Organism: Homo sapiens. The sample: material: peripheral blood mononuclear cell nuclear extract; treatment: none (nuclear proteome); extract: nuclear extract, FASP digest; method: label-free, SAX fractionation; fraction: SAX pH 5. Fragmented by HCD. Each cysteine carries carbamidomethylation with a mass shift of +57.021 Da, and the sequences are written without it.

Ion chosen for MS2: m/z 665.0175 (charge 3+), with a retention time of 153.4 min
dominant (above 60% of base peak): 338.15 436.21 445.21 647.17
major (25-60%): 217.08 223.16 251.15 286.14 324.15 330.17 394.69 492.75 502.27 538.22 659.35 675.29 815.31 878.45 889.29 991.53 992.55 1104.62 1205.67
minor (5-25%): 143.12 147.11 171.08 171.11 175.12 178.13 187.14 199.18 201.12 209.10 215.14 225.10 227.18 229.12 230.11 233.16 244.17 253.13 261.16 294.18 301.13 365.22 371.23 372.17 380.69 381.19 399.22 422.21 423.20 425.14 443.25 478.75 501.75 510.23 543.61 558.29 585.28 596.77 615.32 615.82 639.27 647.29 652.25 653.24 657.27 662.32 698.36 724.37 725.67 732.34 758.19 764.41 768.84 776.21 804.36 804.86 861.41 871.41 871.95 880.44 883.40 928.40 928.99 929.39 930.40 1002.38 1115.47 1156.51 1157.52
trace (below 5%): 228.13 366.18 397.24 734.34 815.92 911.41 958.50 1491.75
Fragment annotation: 147.11 -> y1 | 187.14 -> int LT-CO | 199.18 -> int LL-CO | 201.12 -> int ID-CO | 209.10 -> int HA | 215.14 -> int LT | 223.16 -> a2 | 227.18 -> int LL | 228.13 -> int LN | 229.12 -> int ID | 251.15 -> b2 | 286.14 -> int IDG | 294.18 -> y2 | 301.13 -> int YH | 338.15 -> b6++ | 365.22 -> y3 | 366.18 -> b3 | 372.17 -> int YHA | 394.69 -> b7++ | 423.20 -> b4 | 425.14 -> int DGDH | 436.21 -> b8-H2O++ | 445.21 -> b8++ | 492.75 -> b9-H2O++ | 501.75 -> b9++ | 502.27 -> y4 | 510.23 -> a5 | 538.22 -> b5 | 558.29 -> b10++ | 615.32 -> b11++ | 615.82 -> b11++ isotope | 647.29 -> a6 | 657.27 -> b6-H2O | 659.35 -> p-NH3+++ | 675.29 -> b6 | 764.41 -> y6 | 871.41 -> b8-H2O | 871.95 -> y15++ | 878.45 -> y7 | 991.53 -> y8 | 1104.62 -> y9 | 1205.67 -> y10 | 1491.75 -> b13
Suggested sequence: HIDGDHLTLLNVYHAFK
Confidence: 99%
Alternative assignments: none
Formula: C92H137N25O25 | Monoisotopic mass: 1992.0217 Da | Precursor mass error: +4.5 ppm | Precursor neutral mass: 1992.031 Da | Stretches of unproven order: H1-I2, V12-Y13